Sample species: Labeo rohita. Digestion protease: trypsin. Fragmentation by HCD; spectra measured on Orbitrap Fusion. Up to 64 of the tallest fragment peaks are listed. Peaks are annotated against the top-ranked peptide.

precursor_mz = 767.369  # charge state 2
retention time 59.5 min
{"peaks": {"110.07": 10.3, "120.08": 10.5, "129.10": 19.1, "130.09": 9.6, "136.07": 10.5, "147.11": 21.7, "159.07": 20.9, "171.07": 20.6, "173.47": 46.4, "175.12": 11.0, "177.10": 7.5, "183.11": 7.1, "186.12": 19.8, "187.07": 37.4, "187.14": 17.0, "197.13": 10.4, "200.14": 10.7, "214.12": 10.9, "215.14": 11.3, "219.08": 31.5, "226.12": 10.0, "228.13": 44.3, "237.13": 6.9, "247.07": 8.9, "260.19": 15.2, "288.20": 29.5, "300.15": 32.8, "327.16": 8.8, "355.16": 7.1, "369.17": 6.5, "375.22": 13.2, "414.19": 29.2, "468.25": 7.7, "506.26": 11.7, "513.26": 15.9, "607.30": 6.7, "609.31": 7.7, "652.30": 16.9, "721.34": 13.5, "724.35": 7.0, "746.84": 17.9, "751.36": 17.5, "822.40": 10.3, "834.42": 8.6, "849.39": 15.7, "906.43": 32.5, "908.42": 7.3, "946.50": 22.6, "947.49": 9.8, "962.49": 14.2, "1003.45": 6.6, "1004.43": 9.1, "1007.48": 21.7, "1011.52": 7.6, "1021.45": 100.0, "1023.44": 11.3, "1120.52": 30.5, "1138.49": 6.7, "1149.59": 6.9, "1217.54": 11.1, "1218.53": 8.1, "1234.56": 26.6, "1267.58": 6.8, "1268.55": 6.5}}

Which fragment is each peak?
| m/z | ion |
|---|---|
| 147.11 | y1 +K |
| 260.19 | y2 +I |
| 375.22 | y3 +D |
| 506.26 | y4 +M |
| 607.30 | y5 +T |
| 721.34 | y6 +N |
| 906.43 | y8 +GQ |
| 1021.45 | y9 +D |
| 1120.52 | y10 +V |
| 1234.56 | y11 +N |
| 187.07 | b2 +DA |
| 300.15 | b3 +L |
| 414.19 | b4 +N |
| 513.26 | b5 +V |
| 129.10 | y1-H2O |
| 130.09 | y1-NH3 |
| 1003.45 | y9-H2O |
| 1004.43 | y9-NH3 |
| 1217.54 | y11-NH3 |
| 159.07 | a2 |
| 186.12 | int(NV-CO) |
| 200.14 | int(LN-CO) |
| 214.12 | int(NV) |
| 219.08 | int(MD-CO) |
| 228.13 | int(LN) |
| 247.07 | int(MD) |

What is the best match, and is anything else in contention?
- DALNVDGQNTMDIK (90%)

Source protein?
Profilin (H4Q32_026774, A0ABQ8L0B9), residues 144 to 157; number of other genes with the same peptide: 1.

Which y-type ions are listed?
y1, y2, y3, y4, y5, y6, y8, y9, y10 and y11.